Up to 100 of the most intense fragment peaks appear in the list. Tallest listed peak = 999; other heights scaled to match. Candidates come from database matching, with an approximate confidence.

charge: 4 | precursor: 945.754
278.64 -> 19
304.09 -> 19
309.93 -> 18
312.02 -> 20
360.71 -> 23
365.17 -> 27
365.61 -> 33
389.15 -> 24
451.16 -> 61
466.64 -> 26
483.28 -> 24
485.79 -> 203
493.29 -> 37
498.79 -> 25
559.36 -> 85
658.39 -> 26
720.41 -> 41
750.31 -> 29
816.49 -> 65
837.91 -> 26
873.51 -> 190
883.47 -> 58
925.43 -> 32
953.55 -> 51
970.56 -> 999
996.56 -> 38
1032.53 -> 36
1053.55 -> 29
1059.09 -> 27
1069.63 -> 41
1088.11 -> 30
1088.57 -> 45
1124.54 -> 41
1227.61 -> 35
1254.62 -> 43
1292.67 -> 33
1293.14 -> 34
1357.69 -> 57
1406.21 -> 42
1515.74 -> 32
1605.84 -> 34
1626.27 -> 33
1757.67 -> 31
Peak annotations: y5 = 559.36; y8 = 816.49; y9 = 873.51; y10 = 970.56; y10²⁺ = 485.79; y11 = 1069.63; b4 = 493.29; b6 = 720.41; b6²⁺ = 360.71; b7 = 883.47; b8 = 996.56; b8²⁺ = 498.79; b15²⁺ = 837.91; b19²⁺ = 1088.57; y10-NH3 = 953.55; b12-NH3 = 1357.69; internal-MEQ = 389.15
Peptide call: HKNIVQYLGSFSENGFIKIFMEQVPGGSLSALLR (prob. 0.90)
Intensity explained: 71% | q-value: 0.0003 | Source protein: mitogen-activated protein kinase kinase kinase (MAP3K5, A0A8C0M897) | Residues: 726-759 | Stretches of unproven order: H1-I4, V5-Q6, G9-G15, F16-I19, F20-Q23, G27-L29, S30-R34

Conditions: Taxonomy: Canis lupus familiaris. Sample conditions: strain: MDCK; material: cells; genotype: FLAG-tagged ASK1 stable expression with tetracycline-inducible Scrib shRNA; extract: biotin switch, anti-FLAG immunoprecipitation of ASK1, trypsin digest. Cleaved with trypsin. Spectra were acquired on Q Exactive.